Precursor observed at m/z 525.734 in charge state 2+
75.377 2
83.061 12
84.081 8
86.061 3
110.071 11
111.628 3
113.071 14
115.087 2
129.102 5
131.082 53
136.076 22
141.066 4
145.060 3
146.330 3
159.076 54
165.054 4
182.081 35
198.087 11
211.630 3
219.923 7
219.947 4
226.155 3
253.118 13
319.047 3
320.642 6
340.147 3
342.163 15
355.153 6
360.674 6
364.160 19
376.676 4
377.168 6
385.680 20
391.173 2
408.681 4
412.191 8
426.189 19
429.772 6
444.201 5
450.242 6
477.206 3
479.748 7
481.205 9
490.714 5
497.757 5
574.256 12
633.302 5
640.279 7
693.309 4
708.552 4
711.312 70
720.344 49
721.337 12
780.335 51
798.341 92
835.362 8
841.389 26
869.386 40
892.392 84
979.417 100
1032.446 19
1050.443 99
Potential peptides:
* ASGDSRHSAY, 99%
Monoisotopic mass: 1049.4526 Da
Explained intensity: 70%
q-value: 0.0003
From protein: KN motif and ankyrin repeat domain-containing protein 2 (KANK2, Q63ZY3)
Protein's organism: Homo sapiens
Order not fixed by the main ion series: none
Peak annotations:
| m/z | ion |
|---|---|
| 979.417 | y9 |
| 798.341 | b8 |
| 892.392 | y8 |
| 711.312 | b7 |
| 159.076 | b2 |
| 131.082 | a2 |
| 780.335 | b8-18 |
| 720.344 | y6 |
| 869.386 | b9 |
| 182.081 | y1 |
| 841.389 | a9 |
| 136.076 | imm Y |
| 426.189 | b9-18(2+) |
| 253.118 | y2 |
| 574.256 | b6 |
| 198.087 | b3-18 |
| 110.071 | imm H |
| 481.205 | y9-18(2+) |
| 835.362 | y7 |
| 360.674 | y6(2+) |
| 633.302 | y5 |
| 141.066 | b2-18 |
| 693.309 | b7-18 |
| 477.206 | y4 |
| 340.147 | y3 |
| 145.060 | SG internal |
| 391.173 | b8-17(2+) |

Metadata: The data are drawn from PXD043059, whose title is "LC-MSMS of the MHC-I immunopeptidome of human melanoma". Species sampled: Homo sapiens. Experimental condition: extract: MHC class I immunoprecipitated peptides. The analysis was done without digesting the sample with a protease. The mass spectrometer used for acquisition was orbitrap.